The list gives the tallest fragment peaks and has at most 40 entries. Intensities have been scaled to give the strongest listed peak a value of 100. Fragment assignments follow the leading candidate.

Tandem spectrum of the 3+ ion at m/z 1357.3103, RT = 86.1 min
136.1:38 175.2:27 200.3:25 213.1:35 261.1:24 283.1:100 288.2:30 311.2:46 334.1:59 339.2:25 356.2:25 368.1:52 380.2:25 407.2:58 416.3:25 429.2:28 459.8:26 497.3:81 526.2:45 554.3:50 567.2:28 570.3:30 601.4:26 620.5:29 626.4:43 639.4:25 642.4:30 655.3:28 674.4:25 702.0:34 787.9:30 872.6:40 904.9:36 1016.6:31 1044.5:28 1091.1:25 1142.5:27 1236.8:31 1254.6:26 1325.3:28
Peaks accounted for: -
Possible peptides: no peptide assigned
Observed mass: 4068.909 Da

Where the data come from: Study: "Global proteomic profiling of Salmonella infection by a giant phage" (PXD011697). Source organism: Salmonella phage SPN3US. Proteolysis was carried out with trypsin. The measurements were made on Orbitrap Fusion Lumos. The fragment scans are low resolution (about ±0.5 m/z).